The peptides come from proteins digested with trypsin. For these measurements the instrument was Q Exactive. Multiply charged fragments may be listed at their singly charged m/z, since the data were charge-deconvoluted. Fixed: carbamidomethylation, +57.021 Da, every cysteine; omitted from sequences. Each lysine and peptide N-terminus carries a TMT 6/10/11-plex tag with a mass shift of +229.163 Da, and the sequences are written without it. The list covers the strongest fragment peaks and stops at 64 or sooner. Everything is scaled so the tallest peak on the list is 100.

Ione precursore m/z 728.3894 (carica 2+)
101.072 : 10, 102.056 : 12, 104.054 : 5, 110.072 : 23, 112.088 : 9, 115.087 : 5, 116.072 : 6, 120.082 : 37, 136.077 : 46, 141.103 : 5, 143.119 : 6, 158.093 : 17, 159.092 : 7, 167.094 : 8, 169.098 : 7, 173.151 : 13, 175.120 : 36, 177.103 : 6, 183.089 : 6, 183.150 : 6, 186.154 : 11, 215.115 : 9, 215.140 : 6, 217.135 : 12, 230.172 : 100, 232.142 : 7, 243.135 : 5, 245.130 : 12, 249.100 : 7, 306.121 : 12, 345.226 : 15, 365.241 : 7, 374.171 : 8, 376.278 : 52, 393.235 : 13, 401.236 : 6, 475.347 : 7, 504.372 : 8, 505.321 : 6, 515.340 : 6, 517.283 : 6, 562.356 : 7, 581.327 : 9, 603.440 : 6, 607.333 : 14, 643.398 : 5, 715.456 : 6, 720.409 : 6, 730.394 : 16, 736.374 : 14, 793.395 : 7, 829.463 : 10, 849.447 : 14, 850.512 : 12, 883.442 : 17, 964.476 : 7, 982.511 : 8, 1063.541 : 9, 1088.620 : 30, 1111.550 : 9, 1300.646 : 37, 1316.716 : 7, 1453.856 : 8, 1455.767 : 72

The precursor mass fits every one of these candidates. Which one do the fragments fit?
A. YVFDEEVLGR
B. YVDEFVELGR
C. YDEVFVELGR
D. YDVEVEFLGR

The answer is B. Matched b and y ions per candidate: 8 for A, 13 for B, 10 for C and 11 for D.

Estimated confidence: 0.99
Ion assignments:
* 102.056 = imm(E)
* 112.088 = imm(R-NH3)
* 120.082 = imm(F)
* 136.077 = imm(Y)
* 158.093 = y1-NH3
* 175.120 = y1
* 215.115 = y2-NH3
* 230.172 = tag ion
* 232.142 = y2
* 345.226 = y3
* 365.241 = a1
* 393.235 = b1
* 607.333 = b3
* 720.409 = y6
* 736.374 = b4
* 849.447 = y7
* 883.442 = b5
* 964.476 = y8
* 982.511 = b6
* 1063.541 = y9
* 1111.550 = b7
* 1455.767 = parent